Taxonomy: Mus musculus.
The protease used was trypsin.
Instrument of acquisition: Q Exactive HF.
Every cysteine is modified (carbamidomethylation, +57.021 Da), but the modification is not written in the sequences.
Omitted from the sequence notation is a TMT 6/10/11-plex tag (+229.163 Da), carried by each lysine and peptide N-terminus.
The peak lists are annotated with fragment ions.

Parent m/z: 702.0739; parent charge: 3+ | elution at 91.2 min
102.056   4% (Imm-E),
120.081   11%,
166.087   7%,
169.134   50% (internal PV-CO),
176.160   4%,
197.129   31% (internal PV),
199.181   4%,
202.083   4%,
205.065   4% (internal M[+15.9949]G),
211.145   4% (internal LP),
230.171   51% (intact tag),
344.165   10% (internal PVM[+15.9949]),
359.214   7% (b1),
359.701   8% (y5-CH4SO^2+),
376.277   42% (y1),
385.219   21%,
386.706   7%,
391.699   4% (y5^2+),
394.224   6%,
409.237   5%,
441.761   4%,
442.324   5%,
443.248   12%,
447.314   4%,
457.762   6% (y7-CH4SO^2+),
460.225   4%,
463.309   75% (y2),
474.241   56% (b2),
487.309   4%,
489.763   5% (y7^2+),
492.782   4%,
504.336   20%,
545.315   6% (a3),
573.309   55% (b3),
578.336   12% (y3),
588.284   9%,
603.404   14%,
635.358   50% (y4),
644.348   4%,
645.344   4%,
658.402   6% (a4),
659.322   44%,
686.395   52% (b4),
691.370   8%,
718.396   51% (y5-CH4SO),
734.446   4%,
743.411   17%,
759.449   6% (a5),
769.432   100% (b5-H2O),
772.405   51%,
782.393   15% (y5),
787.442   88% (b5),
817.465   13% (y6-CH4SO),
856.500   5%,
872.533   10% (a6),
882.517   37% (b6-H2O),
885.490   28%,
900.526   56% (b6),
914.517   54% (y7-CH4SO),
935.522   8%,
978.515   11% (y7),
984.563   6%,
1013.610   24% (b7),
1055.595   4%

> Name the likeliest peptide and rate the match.
EDVLTLLLPVM[+15.9949]GDSK
Conf.: firm

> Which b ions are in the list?
b1, b2, b3, b4, b5, b6 and b7.

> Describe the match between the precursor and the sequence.
theoretical_mz=702.0707; error=+4.5 ppm.

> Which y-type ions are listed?
y1, y2, y3, y4, y5 and y7.

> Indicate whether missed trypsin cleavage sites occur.
No missed cleavages.